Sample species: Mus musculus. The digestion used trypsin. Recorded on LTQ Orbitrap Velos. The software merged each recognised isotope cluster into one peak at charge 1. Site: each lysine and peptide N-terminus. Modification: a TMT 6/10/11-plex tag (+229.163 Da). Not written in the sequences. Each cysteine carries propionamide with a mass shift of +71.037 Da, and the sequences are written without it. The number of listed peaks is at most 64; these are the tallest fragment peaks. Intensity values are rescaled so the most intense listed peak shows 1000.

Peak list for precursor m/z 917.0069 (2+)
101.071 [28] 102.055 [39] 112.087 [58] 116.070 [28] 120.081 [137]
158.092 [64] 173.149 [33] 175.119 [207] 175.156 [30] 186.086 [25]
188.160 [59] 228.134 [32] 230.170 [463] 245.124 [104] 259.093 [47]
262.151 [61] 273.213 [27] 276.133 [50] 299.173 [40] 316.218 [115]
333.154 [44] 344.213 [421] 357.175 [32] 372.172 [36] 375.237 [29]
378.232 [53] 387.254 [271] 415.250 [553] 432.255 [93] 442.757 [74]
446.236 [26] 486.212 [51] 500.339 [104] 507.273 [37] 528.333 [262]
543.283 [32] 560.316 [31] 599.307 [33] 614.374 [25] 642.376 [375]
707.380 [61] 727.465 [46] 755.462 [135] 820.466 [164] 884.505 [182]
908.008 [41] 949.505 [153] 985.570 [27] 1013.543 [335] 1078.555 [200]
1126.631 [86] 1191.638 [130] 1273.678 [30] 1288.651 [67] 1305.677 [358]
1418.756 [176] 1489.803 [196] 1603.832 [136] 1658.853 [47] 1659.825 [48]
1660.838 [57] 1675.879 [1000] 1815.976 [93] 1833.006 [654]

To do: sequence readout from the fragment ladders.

Charge 2+ and m/z 917.0069 put the neutral mass of the precursor at 1831.999 Da.

From a start of water plus a proton (19.018), the y ions read from the C-terminal end:
y1 175.119: +156.101 = R
y2 262.151: +87.032 = S
y3 375.237: +113.086 = L/I
y4 432.255: +57.018 = G
y5 560.316: +128.061 = Q
y6 707.380: +147.064 = F
y7 820.466: +113.086 = L/I
y8 949.505: +129.039 = E
y9 1078.555: +129.050 = E
y10 1191.638: +113.083 = L/I
y11 1305.677: +114.039 = N
y12 1418.756: +113.079 = L/I
y13 1489.803: +71.047 = A
Step from the last y ion to MH+: 343.20 = N with the terminal +229.16

The b series is read from the N-terminus and starts from a proton (1.007):
b1 344.213: +343.206 = N with the terminal +229.16
b2 415.250: +71.037 = A
b3 528.333: +113.083 = L/I
b4 642.376: +114.043 = N
b5 755.462: +113.086 = L/I
b6 884.505: +129.043 = E
b7 1013.543: +129.038 = E
b8 1126.631: +113.088 = L/I

matched_peptide = NAINIEELFQGISR; calculated_mass = 1832.000 Da. Caveat: nothing in these steps tells L from I.

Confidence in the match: 99%
Fragment annotation:
| m/z | ion |
|---|---|
| 175.119 | y1 |
| 262.151 | y2 |
| 375.237 | y3 |
| 432.255 | y4 |
| 560.316 | y5 |
| 707.380 | y6 |
| 820.466 | y7 |
| 949.505 | y8 |
| 1078.555 | y9 |
| 1191.638 | y10 |
| 1305.677 | y11 |
| 1418.756 | y12 |
| 1489.803 | y13 |
| 344.213 | b1 |
| 415.250 | b2 |
| 528.333 | b3 |
| 642.376 | b4 |
| 755.462 | b5 |
| 884.505 | b6 |
| 1013.543 | b7 |
| 1126.631 | b8 |
| 158.092 | y1-NH3 |
| 245.124 | y2-NH3 |
| 543.283 | y5-NH3 |
| 1288.651 | y11-NH3 |
| 316.218 | a1 |
| 387.254 | a2 |
| 500.339 | a3 |
| 727.465 | a5 |
| 908.008 | p-H2O^2+ |
| 1833.006 | p |
| 186.086 | QG internal |
| 228.134 | IN internal |
| 259.093 | EE internal |
| 276.133 | FQ internal |
| 299.173 | AIN internal |
| 333.154 | FQG internal |
| 357.175 | NIE internal |
| 446.236 | LFQG internal |
| 101.071 | immonium Q |
| 102.055 | immonium E |
| 112.087 | immonium R-NH3 |
| 120.081 | immonium F |
| 230.170 | whole tag |